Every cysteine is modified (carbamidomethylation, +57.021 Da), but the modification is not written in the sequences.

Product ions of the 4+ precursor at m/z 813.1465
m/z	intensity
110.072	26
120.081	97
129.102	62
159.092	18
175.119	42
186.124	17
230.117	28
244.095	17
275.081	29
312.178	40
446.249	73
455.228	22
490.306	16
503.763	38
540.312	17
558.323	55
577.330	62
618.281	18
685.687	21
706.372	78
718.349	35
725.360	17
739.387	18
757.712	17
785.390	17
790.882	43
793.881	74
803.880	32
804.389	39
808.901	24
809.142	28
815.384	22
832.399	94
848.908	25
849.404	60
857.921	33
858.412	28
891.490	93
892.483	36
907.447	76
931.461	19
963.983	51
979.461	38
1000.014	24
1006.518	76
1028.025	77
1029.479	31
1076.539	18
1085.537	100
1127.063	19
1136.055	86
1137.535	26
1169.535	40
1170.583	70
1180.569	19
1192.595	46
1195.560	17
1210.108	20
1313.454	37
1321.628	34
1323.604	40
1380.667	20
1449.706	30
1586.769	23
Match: KTQTVCNFTDGALVQHQEWDGKESTITR
ID confidence: 0.99
Mass error: +1.5 ppm
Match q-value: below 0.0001
Protein match: Fatty acid-binding protein 5 (FABP5, P55052)
Protein's organism: Bos taurus
Neutral mass: 3248.557 Da
Residues whose order the peaks leave open: K1-V5, G11-A12, G21-K22, T25-T27
Fragment assignments: 175.12: y1 | 490.31: y4 | 577.33: y5 | 706.37: y6 | 891.49: y8 | 446.25: y8^2 | 1006.52: y9 | 503.76: y9^2 | 1192.60: y10 | 1321.63: y11 | 1449.71: y12 | 725.36: y12^2 | 1586.77: y13 | 793.88: y13^2 | 857.92: y14^2 | 907.45: y15^2 | 963.98: y16^2 | 1028.03: y18^2 | 685.69: y18^3 | 1085.54: y19^2 | 1136.06: y20^2 | 757.71: y20^3 | 558.32: b5 | 718.35: b6 | 832.40: b7 | 979.46: b8 | 1195.56: b10 | 1323.60: b12 | 1029.48: b18^2 | 186.12: y3-H2O^2 | 848.91: y14-H2O^2 | 849.40: y14-NH3^2 | 1076.54: y19-H2O^2 | 1127.06: y20-H2O^2 | 540.31: b5-H2O | 815.38: b7-NH3 | 618.28: b11-NH3^2 | 808.90: parent-NH3^4 | 244.10: internal DGA | 275.08: internal CN | 110.07: imm(H) | 120.08: imm(F) | 159.09: imm(W)

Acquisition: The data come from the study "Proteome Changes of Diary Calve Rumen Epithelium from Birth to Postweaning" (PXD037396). This sample is of Bos taurus origin. Experimental condition: strain: Holstein; material: rumen epithelium. The proteins were cleaved with trypsin. Fragmentation by HCD; spectra measured on Q Exactive HF.